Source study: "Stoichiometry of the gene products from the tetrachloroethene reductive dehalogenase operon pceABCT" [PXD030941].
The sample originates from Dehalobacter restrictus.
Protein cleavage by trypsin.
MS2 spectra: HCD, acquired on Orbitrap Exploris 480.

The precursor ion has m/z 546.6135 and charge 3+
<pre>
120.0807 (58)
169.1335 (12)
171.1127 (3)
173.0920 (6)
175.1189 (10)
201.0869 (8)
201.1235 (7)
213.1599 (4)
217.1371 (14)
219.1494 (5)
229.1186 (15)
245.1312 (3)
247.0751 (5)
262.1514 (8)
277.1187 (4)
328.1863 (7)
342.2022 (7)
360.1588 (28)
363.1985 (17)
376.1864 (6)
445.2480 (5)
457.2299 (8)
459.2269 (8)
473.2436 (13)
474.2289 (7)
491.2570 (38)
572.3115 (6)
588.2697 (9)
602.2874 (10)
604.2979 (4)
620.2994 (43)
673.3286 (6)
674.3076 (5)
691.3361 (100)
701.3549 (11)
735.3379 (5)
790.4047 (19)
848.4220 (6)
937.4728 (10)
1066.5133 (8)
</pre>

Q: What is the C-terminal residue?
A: R, arginine.

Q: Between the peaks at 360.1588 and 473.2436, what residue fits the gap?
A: Here the gap is 113.0848, a match for leucine or isoleucine (L/I) with its residue mass of 113.0841.

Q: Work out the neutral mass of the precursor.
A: A neutral mass of 1636.819 Da follows from (m/z − 1.00728) × 3.

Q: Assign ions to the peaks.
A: {"y1": 175.1189, "y2": 262.1514, "y3": 363.1985, "y4": 491.2570, "y5": 620.2994, "y6": 691.3361, "y7": 790.4047, "y8": 937.4728, "y9": 1066.5133, "b2": 245.1312, "b3": 360.1588, "b4": 473.2436, "b5": 572.3115, "b6": 701.3549, "b7": 848.4220, "y4-NH3": 474.2289, "y5-H2O": 602.2874, "y6-H2O": 673.3286, "y6-NH3": 674.3076, "a2": 217.1371, "a4": 445.2480, "int VA": 171.1127, "int AE-CO": 173.0920, "int AE": 201.0869, "int DL-CO": 201.1235, "int LV": 213.1599, "int DL": 229.1186, "int MD": 247.0751, "int EF": 277.1187, "int DLV": 328.1863, "int LVE": 342.2022, "int VEF": 376.1864, "int DLVE": 457.2299, "int MDLV": 459.2269, "imm F": 120.0807}

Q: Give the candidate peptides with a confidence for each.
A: IMDLVEFVAEQTSR (prob. 99%)

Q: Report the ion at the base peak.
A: For m/z 691.3361, the assignment is y6: the last 6 residues (AEQTSR), charge 1+.

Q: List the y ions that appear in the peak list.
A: y1, y2, y3, y4, y5, y6, y7, y8 and y9.

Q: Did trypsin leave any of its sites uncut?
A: No missed cleavages.